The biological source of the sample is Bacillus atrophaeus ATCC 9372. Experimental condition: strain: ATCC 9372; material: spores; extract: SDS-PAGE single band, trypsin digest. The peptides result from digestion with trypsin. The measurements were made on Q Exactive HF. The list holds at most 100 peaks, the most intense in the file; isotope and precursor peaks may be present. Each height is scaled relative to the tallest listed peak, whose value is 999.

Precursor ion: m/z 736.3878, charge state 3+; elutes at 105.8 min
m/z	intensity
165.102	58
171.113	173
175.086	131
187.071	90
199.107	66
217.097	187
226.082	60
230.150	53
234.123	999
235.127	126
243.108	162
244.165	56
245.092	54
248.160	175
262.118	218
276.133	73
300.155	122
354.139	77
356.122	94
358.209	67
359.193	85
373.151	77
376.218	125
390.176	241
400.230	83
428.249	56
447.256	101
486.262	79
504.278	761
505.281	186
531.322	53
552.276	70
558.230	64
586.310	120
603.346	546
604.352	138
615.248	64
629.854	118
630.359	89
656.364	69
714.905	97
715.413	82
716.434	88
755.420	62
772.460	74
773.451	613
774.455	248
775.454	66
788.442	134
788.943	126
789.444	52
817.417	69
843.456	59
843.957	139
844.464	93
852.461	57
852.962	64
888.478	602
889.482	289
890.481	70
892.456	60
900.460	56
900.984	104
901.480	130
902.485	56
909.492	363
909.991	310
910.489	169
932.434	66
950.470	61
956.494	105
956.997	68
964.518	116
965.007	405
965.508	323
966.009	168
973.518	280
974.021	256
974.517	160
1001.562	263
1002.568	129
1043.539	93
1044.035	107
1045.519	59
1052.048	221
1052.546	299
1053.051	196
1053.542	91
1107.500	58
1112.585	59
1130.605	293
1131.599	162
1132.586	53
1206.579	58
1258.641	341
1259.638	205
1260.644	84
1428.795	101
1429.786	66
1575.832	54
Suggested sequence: NFQNQFGLKEIDGLVGAQTK [very high, 99%]
PTMs: none | Monoisotopic mass: 2206.1382 Da | Error: +1.5 ppm | Backbone bonds with an ion: 15 of 19 | Protein match: Spore cortex-lytic enzyme (BATR1942_09345, A0ABM5LYN7) | Protein positions: 75-94
Peak identities:
  248.160 y2 +TK
  376.218 y3 +Q
  447.256 y4 +A
  504.278 y5 +G
  603.346 y6 +V
  716.434 y7 +L
  773.451 y8 +G
  888.478 y9 +D
  1001.562 y10 +I
  1130.605 y11 +E
  629.854 y12++ +K
  1428.795 y14 +GL
  714.905 y14++
  788.442 y15++ +F
  909.492 y17++ +NQ
  973.518 y18++ +Q
  262.118 b2 +NF
  390.176 b3 +Q
  1206.579 b10
  230.150 y2-H2O
  358.209 y3-H2O
  359.193 y3-NH3
  486.262 y5-H2O
  1112.585 y11-H2O
  843.957 y16-NH3++
  900.984 y17-NH3++
  964.518 y18-H2O++
  965.007 y18-NH3++
  245.092 b2-NH3
  373.151 b3-NH3
  615.248 b5-NH3
  932.434 b8-NH3
  234.123 a2
  171.113 int. GL
  243.108 int. QN
  276.133 int. FQ
  428.249 int. GLKE
  235.127 a2 isotope
  505.281 y5 isotope
  604.352 y6 isotope
  630.359 y12++ isotope
  715.413 y14++ isotope
  774.455 y8 isotope
  775.454 y8 2nd isotope
  788.943 y15++ isotope
  789.444 y15++ 2nd isotope
  844.464 y16-NH3++ isotope
  889.482 y9 isotope
  890.481 y9 2nd isotope
  901.480 y17-NH3++ isotope
  909.991 y17++ isotope
  910.489 y17++ 2nd isotope
  965.508 y18-NH3++ isotope
  966.009 y18-NH3++ 2nd isotope
  974.021 y18++ isotope
  974.517 y18++ 2nd isotope
  1002.568 y10 isotope
  1131.599 y11 isotope